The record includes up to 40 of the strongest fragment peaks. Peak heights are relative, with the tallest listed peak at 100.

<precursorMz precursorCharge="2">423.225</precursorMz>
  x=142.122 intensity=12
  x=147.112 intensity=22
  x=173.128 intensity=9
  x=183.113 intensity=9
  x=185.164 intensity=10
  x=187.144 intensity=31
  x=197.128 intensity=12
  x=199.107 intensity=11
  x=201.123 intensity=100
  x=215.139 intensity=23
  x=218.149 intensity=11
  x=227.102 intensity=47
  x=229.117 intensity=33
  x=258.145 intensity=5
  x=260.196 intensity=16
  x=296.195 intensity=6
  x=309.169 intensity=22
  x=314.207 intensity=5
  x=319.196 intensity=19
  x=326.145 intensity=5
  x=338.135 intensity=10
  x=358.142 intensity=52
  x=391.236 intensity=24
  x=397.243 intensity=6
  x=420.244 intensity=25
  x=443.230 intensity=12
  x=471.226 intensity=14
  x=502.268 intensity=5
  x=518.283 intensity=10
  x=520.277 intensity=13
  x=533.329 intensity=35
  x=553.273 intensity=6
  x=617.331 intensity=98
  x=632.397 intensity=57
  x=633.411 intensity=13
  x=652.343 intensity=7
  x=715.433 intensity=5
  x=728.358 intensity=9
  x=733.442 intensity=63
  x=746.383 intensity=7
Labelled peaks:
- 147.112: y1
- 260.196: y2
- 391.236: y3
- 520.277: y4
- 617.331: y5
- 309.169: y5++
- 229.117: b2
- 502.268: y4-H2O
- 728.358: y6-H2O
- 201.123: a2
- 358.142: int. PEM
- 471.226: int. PEML
Hits:
* VEPEMLK [0.99]
Protein match: Ribonuclease Y 2 (rny2, Q6ML54)
Position in protein: 71-77
Probably mixed in: ITVLTTAK/2 at m/z 423.77, with b2 215.139, y2 218.149, b3 314.207, y3 319.196, y4 420.244, y5 533.329, y6 632.397, y7 733.442

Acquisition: Sample details: organism: Bdellovibrio bacteriovorus; material: cells; extract: whole cell extract; method: Q Exactive, HCD, 120 min gradient. Enzyme: trypsin. The fragments were produced by HCD.